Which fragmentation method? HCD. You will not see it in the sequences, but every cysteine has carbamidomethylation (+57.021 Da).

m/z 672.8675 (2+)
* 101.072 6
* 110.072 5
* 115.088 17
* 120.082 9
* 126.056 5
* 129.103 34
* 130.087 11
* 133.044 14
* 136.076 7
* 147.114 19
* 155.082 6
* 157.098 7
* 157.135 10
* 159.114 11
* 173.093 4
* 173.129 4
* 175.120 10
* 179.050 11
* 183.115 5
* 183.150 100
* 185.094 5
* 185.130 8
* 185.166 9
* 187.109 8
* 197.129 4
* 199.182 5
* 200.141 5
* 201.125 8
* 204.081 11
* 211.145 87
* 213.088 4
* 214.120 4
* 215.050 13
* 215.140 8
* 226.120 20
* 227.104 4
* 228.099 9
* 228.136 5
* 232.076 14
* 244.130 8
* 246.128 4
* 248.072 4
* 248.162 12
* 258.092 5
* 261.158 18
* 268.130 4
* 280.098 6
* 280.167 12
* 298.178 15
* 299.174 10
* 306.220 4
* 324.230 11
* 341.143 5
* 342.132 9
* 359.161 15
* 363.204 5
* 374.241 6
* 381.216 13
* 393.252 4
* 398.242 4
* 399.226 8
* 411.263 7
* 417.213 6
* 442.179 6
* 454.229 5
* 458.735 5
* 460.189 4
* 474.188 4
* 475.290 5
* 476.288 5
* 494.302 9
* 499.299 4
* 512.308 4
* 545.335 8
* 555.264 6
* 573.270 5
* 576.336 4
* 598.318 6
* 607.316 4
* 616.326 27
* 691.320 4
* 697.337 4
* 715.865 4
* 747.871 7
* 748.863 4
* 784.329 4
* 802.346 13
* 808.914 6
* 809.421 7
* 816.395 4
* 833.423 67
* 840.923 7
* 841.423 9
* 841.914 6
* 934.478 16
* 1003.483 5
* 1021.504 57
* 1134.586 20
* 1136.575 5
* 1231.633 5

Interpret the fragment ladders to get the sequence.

The neutral mass calculated from the precursor m/z 672.8675 and charge 2+ is 1343.720 Da.

Reading from the C-terminal end, the y series starts at water plus a proton (19.018):
y1 147.114: +128.096 = K
y2 261.158: +114.044 = N
y3 374.241: +113.083 = L/I
y4 475.290: +101.049 = T
y5 576.336: +101.046 = T
y7 833.423: +257.087 = possibly C(+57.02) + P, or E + Q
y8 934.478: +101.055 = T
y9 1021.504: +87.026 = S
y10 1134.586: +113.082 = L/I
y11 1231.633: +97.047 = P
From the last y ion up to MH+: 113.09 = L/I

b ladder (N-terminus first), start = proton (1.007):
b2 211.145: +210.138 = possibly L/I + P
b3 324.230: +113.085 = L/I
b4 411.263: +87.033 = S
b5 512.308: +101.045 = T

So far the sequence reads LPLST<257.087>TTLNK, with masses in place of the unread parts. L stands for leucine or isoleucine, which have the same mass.

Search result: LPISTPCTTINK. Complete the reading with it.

The gap of 257.087 is PC(+57.02), calculated 257.083.
The peptide's calculated mass is 1343.712 Da.

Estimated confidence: almost certain, 99%
Identified fragments: 147.114 -> y1+, 261.158 -> y2+, 374.241 -> y3+, 475.290 -> y4+, 576.336 -> y5+, 833.423 -> y7+, 417.213 -> y7++, 934.478 -> y8+, 1021.504 -> y9+, 1134.586 -> y10+, 1231.633 -> y11+, 616.326 -> y11++, 211.145 -> b2+, 324.230 -> b3+, 411.263 -> b4+, 512.308 -> b5+, 129.103 -> y1-H2O+, 130.087 -> y1-NH3+, 244.130 -> y2-NH3+, 816.395 -> y7-NH3+, 458.735 -> y8-H2O++, 1003.483 -> y9-H2O+, 607.316 -> y11-H2O++, 306.220 -> b3-H2O+, 393.252 -> b4-H2O+, 494.302 -> b5-H2O+, 183.150 -> a2+, 173.129 -> internal IS-CO, 183.115 -> internal IS-H2O, 197.129 -> internal TI-H2O, 200.141 -> internal IN-CO, 201.125 -> internal IS, 215.140 -> internal TI, 228.136 -> internal IN, 258.092 -> internal PC, 280.167 -> internal PIS-H2O, 298.178 -> internal PIS, 399.226 -> internal PIST, 460.189 -> internal TPCT, 573.270 -> internal PCTTI, 133.044 -> imm C(cam)